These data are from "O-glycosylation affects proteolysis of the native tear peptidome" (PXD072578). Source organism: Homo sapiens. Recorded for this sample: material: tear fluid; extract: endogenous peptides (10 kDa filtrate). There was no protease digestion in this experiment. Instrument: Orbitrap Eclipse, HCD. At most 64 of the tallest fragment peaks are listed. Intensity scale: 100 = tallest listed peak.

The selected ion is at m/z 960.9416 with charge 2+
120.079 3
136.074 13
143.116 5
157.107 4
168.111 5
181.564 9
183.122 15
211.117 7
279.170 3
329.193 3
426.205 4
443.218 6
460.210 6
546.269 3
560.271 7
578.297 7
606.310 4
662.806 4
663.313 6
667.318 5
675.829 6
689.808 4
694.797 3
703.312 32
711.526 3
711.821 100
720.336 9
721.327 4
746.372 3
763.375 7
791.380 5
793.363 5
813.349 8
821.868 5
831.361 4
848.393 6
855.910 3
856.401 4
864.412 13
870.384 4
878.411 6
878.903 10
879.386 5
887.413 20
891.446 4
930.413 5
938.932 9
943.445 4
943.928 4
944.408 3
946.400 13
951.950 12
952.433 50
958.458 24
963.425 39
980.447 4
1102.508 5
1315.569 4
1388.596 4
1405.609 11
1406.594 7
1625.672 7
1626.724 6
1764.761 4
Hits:
1. RATNYNAGDRSTDYGIF | 0.99
Elemental formula: C82H121N25O29
Monoisotopic mass: 1919.8762 Da
Intensity explained: 64%
Source protein: Lysozyme C (LYZ, P61626)
Position in protein: 59-75
Peak identities: y2 279.170, y8 958.458, y12 1315.569, y16 1764.761, b3 329.193, b5 606.310, b6 720.336, b7 791.380, b8 848.393, b9 963.425, b10++ 560.271, b13++ 711.821, b14++ 793.363, b15++ 821.868, b16++ 878.411, b2-NH3 211.117, b4-NH3 426.205, b6-NH3 703.312, b8-NH3 831.361, b9-NH3 946.400, b10-NH3 1102.508, b13-NH3 1405.609, b15-NH3 1625.672, b15-NH3++ 813.349, precursor-H2O++ 951.950, precursor-NH3++ 952.433, imm. F 120.079, imm. Y 136.074